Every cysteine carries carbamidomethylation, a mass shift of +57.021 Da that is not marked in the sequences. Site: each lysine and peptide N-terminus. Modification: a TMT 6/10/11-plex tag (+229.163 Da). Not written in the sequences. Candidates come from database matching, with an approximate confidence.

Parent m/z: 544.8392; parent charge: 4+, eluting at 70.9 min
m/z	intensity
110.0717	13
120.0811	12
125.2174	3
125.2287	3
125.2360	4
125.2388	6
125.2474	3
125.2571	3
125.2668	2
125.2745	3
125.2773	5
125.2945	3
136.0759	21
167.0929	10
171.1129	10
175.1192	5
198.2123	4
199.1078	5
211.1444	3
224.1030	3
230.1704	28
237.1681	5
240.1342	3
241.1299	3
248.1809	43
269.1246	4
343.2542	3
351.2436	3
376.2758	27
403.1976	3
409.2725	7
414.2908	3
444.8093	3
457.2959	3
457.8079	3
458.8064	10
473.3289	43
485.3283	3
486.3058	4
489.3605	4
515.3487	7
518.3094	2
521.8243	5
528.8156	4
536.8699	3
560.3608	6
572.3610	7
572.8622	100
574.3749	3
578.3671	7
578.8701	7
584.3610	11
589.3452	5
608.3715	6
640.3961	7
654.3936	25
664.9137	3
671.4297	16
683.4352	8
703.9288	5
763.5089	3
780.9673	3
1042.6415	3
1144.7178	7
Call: KVMVLDYVVPTPK
Match confidence: 0.99
Mods: only the fixed ones
Calculated monoisotopic mass: 2175.3310 Da
Precursor mass error: -1.5 ppm
Explained intensity: 55%
Backbone bonds with an ion: 10 of 12
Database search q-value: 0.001
Fragment assignments: [(136.0759, "immonium Y"), (171.1129, "PT-CO internal"), (199.1078, "PT internal"), (230.1704, "intact tag"), (237.1681, "y2^2+"), (376.2758, "y1"), (409.2725, "b3^2+"), (458.8064, "b4^2+"), (473.3289, "y2"), (515.3487, "b5^2+"), (572.8622, "b6^2+"), (574.3749, "y3"), (654.3936, "b7^2+"), (671.4297, "y4"), (703.9288, "b8^2+"), (1144.7178, "b6")]

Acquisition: Biological source: Gadus morhua. Sample conditions: material: liver. Proteolytic enzyme: trypsin. Acquired on Q Exactive with HCD.